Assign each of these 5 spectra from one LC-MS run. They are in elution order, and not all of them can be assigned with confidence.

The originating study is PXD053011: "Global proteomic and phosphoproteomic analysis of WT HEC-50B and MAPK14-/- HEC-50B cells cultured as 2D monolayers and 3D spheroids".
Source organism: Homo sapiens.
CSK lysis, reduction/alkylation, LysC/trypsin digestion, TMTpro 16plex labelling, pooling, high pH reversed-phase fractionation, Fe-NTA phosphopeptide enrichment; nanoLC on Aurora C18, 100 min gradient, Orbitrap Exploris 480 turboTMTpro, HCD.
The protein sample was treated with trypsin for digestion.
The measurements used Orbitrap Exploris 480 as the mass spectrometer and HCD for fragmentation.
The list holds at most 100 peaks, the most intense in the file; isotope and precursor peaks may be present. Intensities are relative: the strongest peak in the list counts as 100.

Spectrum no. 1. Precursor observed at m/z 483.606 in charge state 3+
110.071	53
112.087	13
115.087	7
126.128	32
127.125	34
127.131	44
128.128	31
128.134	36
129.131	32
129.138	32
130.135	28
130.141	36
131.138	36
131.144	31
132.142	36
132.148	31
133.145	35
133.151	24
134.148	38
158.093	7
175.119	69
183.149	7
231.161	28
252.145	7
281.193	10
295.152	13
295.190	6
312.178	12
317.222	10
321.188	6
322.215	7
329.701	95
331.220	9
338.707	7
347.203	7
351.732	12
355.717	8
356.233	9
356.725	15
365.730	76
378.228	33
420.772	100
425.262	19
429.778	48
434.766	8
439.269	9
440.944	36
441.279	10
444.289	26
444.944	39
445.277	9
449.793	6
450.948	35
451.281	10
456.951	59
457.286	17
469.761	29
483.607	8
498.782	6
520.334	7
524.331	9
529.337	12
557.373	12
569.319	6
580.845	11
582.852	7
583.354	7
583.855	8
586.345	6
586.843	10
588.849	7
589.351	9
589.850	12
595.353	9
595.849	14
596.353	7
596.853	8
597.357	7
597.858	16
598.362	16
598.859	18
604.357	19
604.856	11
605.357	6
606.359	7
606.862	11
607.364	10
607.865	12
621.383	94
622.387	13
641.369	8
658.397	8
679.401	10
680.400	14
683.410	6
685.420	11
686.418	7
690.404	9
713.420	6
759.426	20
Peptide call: [TMTpro]-RLSS[Phospho]PVLHR
Estimated probability: 75%
Close rivals: [TMTpro]-RLS[Phospho]SPVLHR [20%]
The site of the modification is ambiguous.
Ions assigned (first sequence): 175.119 y1+, 312.178 y2+, 425.262 y3+, 524.331 y4+, 621.383 y5+, 231.161 b1++, 331.220 b3++, 569.319 b7++, 158.093 y1-NH3+, 295.152 y2-NH3+, 604.357 y5-NH3+, 690.404 y6-H3PO4+, 557.373 b2-NH3+, 322.215 b3-H2O++, 365.730 b4-H3PO4++, 520.334 b7-H3PO4++, 450.948 parent-H3PO4+++, 483.607 parent+++, 110.071 immonium H, 112.087 immonium R-NH3, 126.128 reporter, 127.125 reporter, 127.131 reporter, 128.128 reporter, 128.134 reporter, 129.131 reporter, 129.138 reporter, 130.135 reporter, 130.141 reporter, 131.138 reporter, 131.144 reporter, 132.142 reporter, 132.148 reporter, 133.145 reporter, 133.151 reporter, 134.148 reporter, 451.281 parent-H3PO4+++ isotope, 605.357 y5-NH3+ isotope, 622.387 y5+ isotope

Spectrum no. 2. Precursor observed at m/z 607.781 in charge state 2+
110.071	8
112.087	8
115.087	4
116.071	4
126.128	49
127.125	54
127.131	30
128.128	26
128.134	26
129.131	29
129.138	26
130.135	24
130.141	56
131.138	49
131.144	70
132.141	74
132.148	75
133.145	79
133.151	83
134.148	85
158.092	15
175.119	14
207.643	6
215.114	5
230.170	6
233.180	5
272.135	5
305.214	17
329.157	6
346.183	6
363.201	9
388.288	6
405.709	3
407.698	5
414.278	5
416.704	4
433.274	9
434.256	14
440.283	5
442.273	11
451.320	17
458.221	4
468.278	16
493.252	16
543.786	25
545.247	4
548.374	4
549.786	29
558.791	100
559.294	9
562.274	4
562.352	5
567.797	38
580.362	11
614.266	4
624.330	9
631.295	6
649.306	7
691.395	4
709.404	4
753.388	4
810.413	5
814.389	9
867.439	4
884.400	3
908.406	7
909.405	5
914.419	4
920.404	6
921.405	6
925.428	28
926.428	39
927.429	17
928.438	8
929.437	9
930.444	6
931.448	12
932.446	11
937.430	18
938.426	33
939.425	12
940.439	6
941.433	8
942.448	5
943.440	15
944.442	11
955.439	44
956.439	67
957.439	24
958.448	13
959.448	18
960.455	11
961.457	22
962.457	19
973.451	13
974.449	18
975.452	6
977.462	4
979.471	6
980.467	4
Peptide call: [TMTpro]-YSS[Phospho]FGGGR
Estimated probability: 98%
Close rivals: n/a
Ions assigned: 175.119 y1+, 346.183 y4+, 493.252 y5+, 468.278 b1+, 158.092 y1-NH3+, 215.114 y2-NH3+, 272.135 y3-NH3+, 329.157 y4-NH3+, 562.274 y6-H3PO4+, 649.306 y7-H3PO4+, 624.330 b3-H3PO4+, 440.283 a1+, 558.791 parent-H3PO4++, 112.087 immonium R-NH3, 305.214 tag ion, 126.128 reporter, 127.125 reporter, 127.131 reporter, 128.128 reporter, 128.134 reporter, 129.131 reporter, 129.138 reporter, 130.135 reporter, 130.141 reporter, 131.138 reporter, 131.144 reporter, 132.141 reporter, 132.148 reporter, 133.145 reporter, 133.151 reporter, 134.148 reporter, 559.294 parent-H3PO4++ isotope

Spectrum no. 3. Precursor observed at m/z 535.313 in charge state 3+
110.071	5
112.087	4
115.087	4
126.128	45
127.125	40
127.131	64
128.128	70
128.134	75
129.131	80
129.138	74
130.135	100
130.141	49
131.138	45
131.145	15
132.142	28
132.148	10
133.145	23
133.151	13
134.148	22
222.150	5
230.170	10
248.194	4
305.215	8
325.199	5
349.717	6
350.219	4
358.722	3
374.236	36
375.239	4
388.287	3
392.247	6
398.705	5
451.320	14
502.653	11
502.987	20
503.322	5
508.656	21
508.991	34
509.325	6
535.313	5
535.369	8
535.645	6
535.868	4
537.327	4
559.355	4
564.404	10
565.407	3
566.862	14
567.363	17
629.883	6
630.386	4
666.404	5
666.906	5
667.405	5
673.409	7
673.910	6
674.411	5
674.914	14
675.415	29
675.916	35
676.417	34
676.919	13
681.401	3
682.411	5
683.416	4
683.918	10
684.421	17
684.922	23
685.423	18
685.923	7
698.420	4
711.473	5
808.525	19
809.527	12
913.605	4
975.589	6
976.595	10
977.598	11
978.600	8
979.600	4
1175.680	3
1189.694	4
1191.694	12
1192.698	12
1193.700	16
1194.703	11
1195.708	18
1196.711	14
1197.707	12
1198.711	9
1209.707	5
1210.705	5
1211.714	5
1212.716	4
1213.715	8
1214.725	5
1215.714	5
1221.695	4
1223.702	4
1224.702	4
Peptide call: [TMTpro]-S[Phospho]PARPFLK[TMTpro]
Estimated probability: 90%
Close rivals: n/a
Ions assigned: 451.320 y1+, 564.404 y2+, 711.473 y3+, 808.525 y4+, 566.862 y7++, 398.705 b4++, 698.420 b4-H3PO4+, 349.717 b4-H3PO4++, 502.653 parent-H3PO4+++, 535.313 parent+++, 112.087 immonium R-NH3, 305.215 tag ion, 126.128 reporter, 127.125 reporter, 127.131 reporter, 128.128 reporter, 128.134 reporter, 129.131 reporter, 129.138 reporter, 130.135 reporter, 130.141 reporter, 131.138 reporter, 131.145 reporter, 132.142 reporter, 132.148 reporter, 133.145 reporter, 133.151 reporter, 134.148 reporter, 350.219 b4-H3PO4++ isotope, 502.987 parent-H3PO4+++ isotope, 503.322 parent-H3PO4+++ 2nd isotope, 535.645 parent+++ isotope, 565.407 y2+ isotope, 567.363 y7++ isotope, 809.527 y4+ isotope

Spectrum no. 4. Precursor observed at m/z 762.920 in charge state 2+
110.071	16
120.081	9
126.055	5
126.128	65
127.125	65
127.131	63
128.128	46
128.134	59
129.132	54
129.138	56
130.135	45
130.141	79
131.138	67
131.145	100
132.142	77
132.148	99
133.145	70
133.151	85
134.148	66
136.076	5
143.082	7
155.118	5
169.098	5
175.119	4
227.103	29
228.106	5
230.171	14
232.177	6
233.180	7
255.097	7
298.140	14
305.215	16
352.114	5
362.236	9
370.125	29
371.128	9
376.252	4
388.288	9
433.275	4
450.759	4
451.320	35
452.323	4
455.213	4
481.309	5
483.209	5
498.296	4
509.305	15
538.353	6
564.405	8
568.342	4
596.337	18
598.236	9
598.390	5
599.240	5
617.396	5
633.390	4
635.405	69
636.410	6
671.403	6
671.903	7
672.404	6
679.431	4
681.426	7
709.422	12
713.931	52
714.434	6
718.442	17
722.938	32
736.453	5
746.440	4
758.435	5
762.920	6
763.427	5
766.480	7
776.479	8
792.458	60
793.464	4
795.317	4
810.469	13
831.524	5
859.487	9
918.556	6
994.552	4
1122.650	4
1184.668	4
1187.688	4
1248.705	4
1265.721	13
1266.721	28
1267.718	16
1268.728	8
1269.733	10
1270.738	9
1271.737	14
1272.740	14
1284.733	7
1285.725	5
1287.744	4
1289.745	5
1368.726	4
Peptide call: [TMTpro]-GFSLT[Phospho]PSK[TMTpro]
Estimated probability: 99%
Close rivals: n/a
Ions assigned: 451.320 y1+, 538.353 y2+, 635.405 y3+, 362.236 b1+, 509.305 b2+, 596.337 b3+, 709.422 b4+, 617.396 y3-H2O+, 718.442 y4-H3PO4+, 831.524 y5-H3PO4+, 918.556 y6-H3PO4+, 792.458 b5-H3PO4+, 481.309 a2+, 568.342 a3+, 681.426 a4+, 713.931 parent-H3PO4++, 762.920 parent++, 120.081 immonium F, 305.215 tag ion, 126.128 reporter, 127.125 reporter, 127.131 reporter, 128.128 reporter, 128.134 reporter, 129.132 reporter, 129.138 reporter, 130.135 reporter, 130.141 reporter, 131.138 reporter, 131.145 reporter, 132.142 reporter, 132.148 reporter, 133.145 reporter, 133.151 reporter, 134.148 reporter, 452.323 y1+ isotope, 636.410 y3+ isotope, 714.434 parent-H3PO4++ isotope, 763.427 parent++ isotope, 793.464 b5-H3PO4+ isotope

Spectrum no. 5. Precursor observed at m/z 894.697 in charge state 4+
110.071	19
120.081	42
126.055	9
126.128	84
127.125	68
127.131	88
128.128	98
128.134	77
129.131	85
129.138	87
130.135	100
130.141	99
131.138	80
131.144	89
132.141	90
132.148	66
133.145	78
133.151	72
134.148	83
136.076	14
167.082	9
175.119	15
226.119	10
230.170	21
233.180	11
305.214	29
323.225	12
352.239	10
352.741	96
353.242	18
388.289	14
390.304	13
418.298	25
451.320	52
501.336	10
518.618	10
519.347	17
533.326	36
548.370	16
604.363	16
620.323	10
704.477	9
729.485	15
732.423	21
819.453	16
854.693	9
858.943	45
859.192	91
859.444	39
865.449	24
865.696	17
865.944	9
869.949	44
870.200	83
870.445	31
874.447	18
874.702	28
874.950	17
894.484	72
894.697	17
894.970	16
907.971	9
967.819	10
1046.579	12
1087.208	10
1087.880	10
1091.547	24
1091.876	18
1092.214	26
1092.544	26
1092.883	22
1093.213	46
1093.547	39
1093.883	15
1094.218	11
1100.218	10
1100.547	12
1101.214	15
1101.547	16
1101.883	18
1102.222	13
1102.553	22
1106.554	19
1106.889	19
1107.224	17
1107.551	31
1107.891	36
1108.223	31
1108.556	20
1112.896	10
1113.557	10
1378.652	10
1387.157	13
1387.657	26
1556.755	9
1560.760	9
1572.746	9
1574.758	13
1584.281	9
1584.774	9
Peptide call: [TMTpro]-LDAQSLNLSQEDFDRYMSGQTS[Phospho]PRK[TMTpro] with an M+1 precursor
Estimated probability: 55%
Close rivals: [TMTpro]-LDAQSLNLS[Phospho]QEDFDRYMSGQTSPRK[TMTpro] with an M+1 precursor [25%]
The site of the modification is ambiguous.
Ions assigned (first sequence): 451.320 y1+, 704.477 y3+, 352.741 y3++, 418.298 b1+, 533.326 b2+, 604.363 b3+, 732.423 b4+, 819.453 b5+, 1046.579 b7+, 1091.547 b16-H2O++, 1387.157 b22-H3PO4++, 390.304 a1+, 869.949 parent-H3PO4++++, 120.081 immonium F, 136.076 immonium Y, 305.214 tag ion, 126.128 reporter, 127.125 reporter, 127.131 reporter, 128.128 reporter, 128.134 reporter, 129.131 reporter, 129.138 reporter, 130.135 reporter, 130.141 reporter, 131.138 reporter, 131.144 reporter, 132.141 reporter, 132.148 reporter, 133.145 reporter, 133.151 reporter, 134.148 reporter, 353.242 y3++ isotope, 870.200 parent-H3PO4++++ isotope, 870.445 parent-H3PO4++++ 2nd isotope, 1387.657 b22-H3PO4++ isotope